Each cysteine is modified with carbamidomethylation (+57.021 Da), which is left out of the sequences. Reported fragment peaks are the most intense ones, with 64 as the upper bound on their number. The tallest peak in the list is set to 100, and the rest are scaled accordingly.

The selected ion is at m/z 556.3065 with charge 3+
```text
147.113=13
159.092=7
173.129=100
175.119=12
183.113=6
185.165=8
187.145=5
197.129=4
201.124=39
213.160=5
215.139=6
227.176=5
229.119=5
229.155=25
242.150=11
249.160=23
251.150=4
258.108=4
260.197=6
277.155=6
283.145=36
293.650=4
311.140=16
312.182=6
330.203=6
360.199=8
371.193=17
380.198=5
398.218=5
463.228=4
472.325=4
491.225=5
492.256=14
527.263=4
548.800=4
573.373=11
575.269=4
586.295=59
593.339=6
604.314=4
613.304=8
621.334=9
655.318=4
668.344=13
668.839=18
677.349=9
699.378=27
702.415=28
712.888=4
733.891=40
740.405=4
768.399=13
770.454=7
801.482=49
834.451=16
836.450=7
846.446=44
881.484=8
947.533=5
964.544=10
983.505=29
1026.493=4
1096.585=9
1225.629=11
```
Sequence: TVIQELHFLPEQGR
Certainty: fairly confident
Modifications: none
Chemical formula: C75H119N21O22
Theoretical neutral mass: 1665.8839 Da
Error: +8.3 ppm
Backbone bonds with an ion: 10 of 13
Cleavage: one end was not made by the enzyme
Order taken from the database: T1-V2, P10-E11, Q12-G13
Fragment matches: a2 (173.13) | y1 (175.12) | b2-H2O (183.11) | int(VI-CO) (185.17) | b2 (201.12) | int(VI) (213.16) | int(IQ) (242.15) | int(LH) (251.15) | int(QE) (258.11) | y5^2 (293.65) | y3 (360.20) | int(IQE) (371.19) | int(LHF) (398.22) | y8^2 (492.26) | int(ELHF) (527.26) | y9^2 (548.80) | y5 (586.30) | y10-H2O^2 (604.31) | y11-H2O^2 (668.34) | y11-NH3^2 (668.84) | y11^2 (677.35) | y6 (699.38) | y12^2 (733.89) | y7 (846.45) | y8 (983.51) | y9 (1096.59) | y10 (1225.63)

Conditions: The sample: organism: Meandrina meandrites; material: coral nubbin (tissue with skeleton). Proteolytic enzyme: trypsin. Source instrument: Orbitrap Fusion Lumos.